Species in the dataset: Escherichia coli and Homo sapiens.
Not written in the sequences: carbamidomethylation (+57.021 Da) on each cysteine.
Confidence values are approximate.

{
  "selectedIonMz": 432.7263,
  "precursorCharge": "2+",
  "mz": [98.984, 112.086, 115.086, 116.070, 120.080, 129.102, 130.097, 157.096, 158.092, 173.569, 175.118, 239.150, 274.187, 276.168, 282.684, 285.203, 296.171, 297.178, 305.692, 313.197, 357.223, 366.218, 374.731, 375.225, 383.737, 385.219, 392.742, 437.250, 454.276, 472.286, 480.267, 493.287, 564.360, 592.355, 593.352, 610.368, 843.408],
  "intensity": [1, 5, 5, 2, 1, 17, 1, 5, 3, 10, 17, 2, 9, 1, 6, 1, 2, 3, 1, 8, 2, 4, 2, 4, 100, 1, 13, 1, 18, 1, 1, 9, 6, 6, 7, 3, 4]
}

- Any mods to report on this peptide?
  Yes; phosphorylation on T5.

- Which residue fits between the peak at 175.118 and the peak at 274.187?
  The two peaks differ by 99.069; this matches valine (V), residue mass 99.068.

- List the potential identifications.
  1) GVRPT[Phospho]VR | 0.99

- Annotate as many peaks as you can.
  [(383.737, "precursor-H3PO4(2+)"), (454.276, "y4-H3PO4"), (175.118, "y1"), (129.102, "a2"), (493.287, "b5-H3PO4"), (274.187, "y2"), (313.197, "b3"), (592.355, "b6-H3PO4"), (112.086, "R-NH3 immonium"), (157.096, "b2"), (158.092, "y1-NH3"), (610.368, "y5-H3PO4"), (296.171, "b3-NH3"), (357.223, "y3-H3PO4"), (305.692, "y5-H3PO4(2+)"), (285.203, "a3")]